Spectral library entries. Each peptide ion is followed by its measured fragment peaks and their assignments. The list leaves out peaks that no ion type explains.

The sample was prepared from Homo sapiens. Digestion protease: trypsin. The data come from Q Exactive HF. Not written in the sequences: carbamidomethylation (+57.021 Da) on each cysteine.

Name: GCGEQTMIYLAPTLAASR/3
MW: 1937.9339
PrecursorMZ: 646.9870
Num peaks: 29
136.076 47 imm Y
171.113 6 internal-PT-CO
175.119 6 y1
181.098 3 internal-PT-H2O
199.108 6 internal-PT
212.103 6 internal-QT-H2O
218.061 5 b2
230.114 10 internal-QT
249.160 7 internal-IY-CO
277.156 6 internal-IY
333.189 6 y3
358.209 12 y7^2+
361.152 3 internal-QTM
383.229 3 internal-LAPT
404.226 13 y4
490.196 4 internal-EQTM
517.310 15 y5
532.182 2 b5
618.357 16 y6
633.230 3 b6
697.401 7 y7-H2O
715.410 100 y7
764.266 6 b7
768.443 2 y8-H2O
786.441 28 y8
859.340 7 b8-H2O
877.353 15 b8
1022.403 5 b9-H2O
1040.419 14 b9
Confidence: near certain

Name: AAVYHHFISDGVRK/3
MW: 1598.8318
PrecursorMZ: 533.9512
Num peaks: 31
115.087 48 a2
120.081 53 imm F
129.102 100 y1-H2O
130.086 20 y1-NH3
136.076 25 imm Y
143.081 44 b2
147.113 28 y1
242.150 17 b3
257.138 6 internal-HF-CO
273.135 8 internal-YH-CO
275.126 15 internal-HH
285.135 12 internal-HF
301.129 35 internal-YH
400.200 19 internal-VYH
438.191 12 internal-YHH
459.303 42 y4
471.236 7 internal-AVYH
529.790 10 y9^2+
542.271 8 b5
574.331 13 y5
585.254 6 internal-YHHF
598.321 9 y10^2+
651.339 6 a6
661.361 64 y6
679.331 21 b6
679.849 9 y11^2+
729.382 8 y12^2+
774.443 24 y7
826.401 13 b7
921.513 29 y8
1058.576 25 y9
Confidence: near certain